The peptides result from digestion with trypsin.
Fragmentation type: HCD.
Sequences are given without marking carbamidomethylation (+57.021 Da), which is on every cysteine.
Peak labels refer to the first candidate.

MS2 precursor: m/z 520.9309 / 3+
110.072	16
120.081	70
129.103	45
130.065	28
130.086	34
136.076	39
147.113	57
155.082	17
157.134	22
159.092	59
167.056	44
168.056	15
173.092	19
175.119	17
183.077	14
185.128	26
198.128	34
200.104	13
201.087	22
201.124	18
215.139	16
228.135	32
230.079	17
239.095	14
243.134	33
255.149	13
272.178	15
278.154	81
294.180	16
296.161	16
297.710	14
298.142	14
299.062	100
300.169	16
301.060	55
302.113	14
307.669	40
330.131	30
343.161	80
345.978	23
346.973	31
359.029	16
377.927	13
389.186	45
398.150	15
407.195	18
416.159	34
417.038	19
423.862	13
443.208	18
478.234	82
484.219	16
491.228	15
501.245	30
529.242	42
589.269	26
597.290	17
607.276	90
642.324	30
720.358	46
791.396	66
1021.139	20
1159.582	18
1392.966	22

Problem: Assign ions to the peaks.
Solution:
m/z 129.10: y1-H2O+
m/z 130.09: y1-NH3+
m/z 147.11: y1+
m/z 159.09: imm. W
m/z 228.14: b2+
m/z 278.15: y2+
m/z 330.13: internal EAE
m/z 343.16: b3+
m/z 389.19: y3-H2O+
m/z 407.20: y3+
m/z 416.16: internal NDW
m/z 478.23: y4+
m/z 501.25: a4+
m/z 529.24: b4+
m/z 589.27: y5-H2O+
m/z 607.28: y5+
m/z 642.32: b5+
m/z 720.36: y6+
m/z 791.40: y7+

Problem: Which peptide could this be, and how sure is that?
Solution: INDWLQALEAEMK (0.99)

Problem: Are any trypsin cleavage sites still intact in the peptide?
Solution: Zero missed sites.

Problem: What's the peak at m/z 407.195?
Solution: The peak at m/z 407.195 belongs to y3+, i.e. the last 3 residues (EMK), charge 1+.

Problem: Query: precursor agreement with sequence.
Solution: The mass error is +3.5 ppm, as the calculated m/z is 520.9291.

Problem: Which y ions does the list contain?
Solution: y1, y2, y3, y4, y5, y6 and y7.